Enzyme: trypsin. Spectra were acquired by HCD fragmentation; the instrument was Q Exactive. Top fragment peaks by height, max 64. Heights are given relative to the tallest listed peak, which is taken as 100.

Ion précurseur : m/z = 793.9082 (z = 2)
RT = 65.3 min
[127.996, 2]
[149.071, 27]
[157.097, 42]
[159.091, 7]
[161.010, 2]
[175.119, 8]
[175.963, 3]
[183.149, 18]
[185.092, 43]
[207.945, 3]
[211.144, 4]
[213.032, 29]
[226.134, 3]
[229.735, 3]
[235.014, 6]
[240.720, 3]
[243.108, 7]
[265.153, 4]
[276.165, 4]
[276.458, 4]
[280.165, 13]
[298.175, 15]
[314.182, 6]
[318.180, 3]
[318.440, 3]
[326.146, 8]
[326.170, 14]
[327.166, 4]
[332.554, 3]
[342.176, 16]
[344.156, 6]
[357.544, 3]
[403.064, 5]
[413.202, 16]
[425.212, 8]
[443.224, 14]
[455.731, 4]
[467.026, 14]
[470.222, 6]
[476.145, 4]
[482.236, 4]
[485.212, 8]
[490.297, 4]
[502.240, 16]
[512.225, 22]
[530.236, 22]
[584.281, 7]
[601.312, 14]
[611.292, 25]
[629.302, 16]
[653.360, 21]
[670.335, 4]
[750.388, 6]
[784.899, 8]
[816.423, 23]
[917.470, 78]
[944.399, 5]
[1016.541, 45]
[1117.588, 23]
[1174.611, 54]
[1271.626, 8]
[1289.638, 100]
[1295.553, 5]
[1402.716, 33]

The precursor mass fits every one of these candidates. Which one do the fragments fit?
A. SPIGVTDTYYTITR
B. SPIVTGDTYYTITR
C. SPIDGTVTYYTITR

Final answer: C, SPIDGTVTYYTITR. The number of matched b and y ions is 12 for A, 12 for B and 17 for C.

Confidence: 0.99
Identified fragments:
a2: 157.097
y1: 175.119
internal-PI-28: 183.149
b2: 185.092
internal-PI: 211.144
y2: 276.165
b3-18: 280.165
b3: 298.175
internal-PID: 326.170
b4: 413.202
b5: 470.222
y4: 490.297
y5: 653.360
b7: 670.335
y13(2+): 750.388
precursor-18(2+): 784.899
y6: 816.423
y7: 917.470
y8: 1016.541
y9: 1117.588
y10: 1174.611
y11-18: 1271.626
y11: 1289.638
y12: 1402.716